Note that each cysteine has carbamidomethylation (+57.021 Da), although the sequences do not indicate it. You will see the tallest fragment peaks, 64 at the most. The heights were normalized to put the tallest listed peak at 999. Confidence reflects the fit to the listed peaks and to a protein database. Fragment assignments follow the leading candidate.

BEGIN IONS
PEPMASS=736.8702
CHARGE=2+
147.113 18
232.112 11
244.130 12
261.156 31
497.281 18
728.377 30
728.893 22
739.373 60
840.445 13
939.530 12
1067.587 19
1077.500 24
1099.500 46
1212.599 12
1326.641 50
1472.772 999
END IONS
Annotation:
y1 147.113
y2 261.156
b9 1099.500
b10 1212.599
b11 1326.641
y2-NH3 244.130
Shortlist:
1) AQQEERLDEINK - 0.90
Mods: none
Precursor mass error: -0.6 ppm
From protein: Allograft inflammatory factor 1 (AIF1, P55008)

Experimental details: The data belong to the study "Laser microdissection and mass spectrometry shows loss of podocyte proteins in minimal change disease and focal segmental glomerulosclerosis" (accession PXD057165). The sample originates from Homo sapiens. The sample: material: kidney glomeruli (laser-microdissected, FFPE biopsy); clinical group: minimal change disease. Digestion enzyme: trypsin. Data acquired on Q Exactive.